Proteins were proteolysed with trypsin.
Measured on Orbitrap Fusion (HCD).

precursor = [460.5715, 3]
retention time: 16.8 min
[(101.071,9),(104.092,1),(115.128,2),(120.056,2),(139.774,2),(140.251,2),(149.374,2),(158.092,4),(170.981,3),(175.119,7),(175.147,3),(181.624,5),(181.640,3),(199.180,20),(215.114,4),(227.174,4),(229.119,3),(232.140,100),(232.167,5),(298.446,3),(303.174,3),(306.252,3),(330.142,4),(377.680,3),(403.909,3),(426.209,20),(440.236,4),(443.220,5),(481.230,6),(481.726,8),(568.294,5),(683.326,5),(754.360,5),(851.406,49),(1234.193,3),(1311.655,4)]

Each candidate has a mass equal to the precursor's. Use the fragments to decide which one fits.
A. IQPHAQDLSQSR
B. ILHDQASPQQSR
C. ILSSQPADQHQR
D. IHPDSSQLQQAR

ILSSQPADQHQR, labeled C.

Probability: 0.99
Peak annotations:
  175.119 y1
  303.174 y2
  440.236 y3
  568.294 y4
  683.326 y5
  754.360 y6
  377.680 y6++
  851.406 y7
  426.209 y7++
  227.174 b2
  158.092 y1-NH3
  481.230 y8-H2O++
  481.726 y8-NH3++
  199.180 a2
  101.071 immonium Q